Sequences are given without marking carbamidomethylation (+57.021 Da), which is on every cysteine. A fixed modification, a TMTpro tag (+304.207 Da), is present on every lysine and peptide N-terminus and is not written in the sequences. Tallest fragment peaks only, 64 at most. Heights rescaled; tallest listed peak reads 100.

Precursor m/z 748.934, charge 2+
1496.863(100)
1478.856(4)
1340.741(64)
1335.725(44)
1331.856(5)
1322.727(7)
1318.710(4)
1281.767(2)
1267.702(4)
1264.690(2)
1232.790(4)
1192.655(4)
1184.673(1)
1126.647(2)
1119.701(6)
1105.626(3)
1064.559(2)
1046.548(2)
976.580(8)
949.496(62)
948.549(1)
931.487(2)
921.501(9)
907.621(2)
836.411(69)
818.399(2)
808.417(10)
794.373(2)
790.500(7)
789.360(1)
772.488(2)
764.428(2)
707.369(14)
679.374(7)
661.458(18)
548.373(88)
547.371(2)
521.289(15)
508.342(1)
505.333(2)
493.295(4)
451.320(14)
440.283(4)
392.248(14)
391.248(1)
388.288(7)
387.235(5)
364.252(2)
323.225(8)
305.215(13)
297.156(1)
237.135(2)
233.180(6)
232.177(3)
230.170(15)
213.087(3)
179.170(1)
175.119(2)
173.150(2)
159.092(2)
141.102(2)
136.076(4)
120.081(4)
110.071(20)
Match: SEWELPK, probability 99%
Modified residues: only the fixed ones | Intensity explained: 65% | Bonds covered: 6 of 6 | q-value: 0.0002 | Protein: Rho GTPase-activating protein 12 (Arhgap12, A0A8I6AN18) | Location: 381-387 | Organism: Rattus norvegicus | Precursor neutral mass: 1495.853 Da | Residues the ladder does not order: none
Labelled peaks: p (1496.863) | y2 (548.373) | b4 (836.411) | b5 (949.496) | y3 (661.458) | b2 (521.289) | b1 (392.248) | y1 (451.320) | b3 (707.369) | intact tag (305.215) | a4 (808.417) | a5 (921.501) | y5 (976.580) | a3 (679.374) | y4 (790.500) | a2 (493.295) | y6 (1105.626) | y4-H2O (772.488) | immonium W (159.092) | b6 (1046.548) | b5-H2O (931.487) | a1 (364.252) | b4-H2O (818.399)

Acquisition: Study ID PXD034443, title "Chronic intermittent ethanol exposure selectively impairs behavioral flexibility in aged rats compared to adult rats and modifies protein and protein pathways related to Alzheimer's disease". Taxon: Rattus norvegicus. Conditions of this sample: material: hippocampus; time: young adult (8 weeks old at start); tmt mix: ethanol gavage and water gavage rats; fraction: 1. The digest was prepared with trypsin. MS instrument: Q Exactive HF.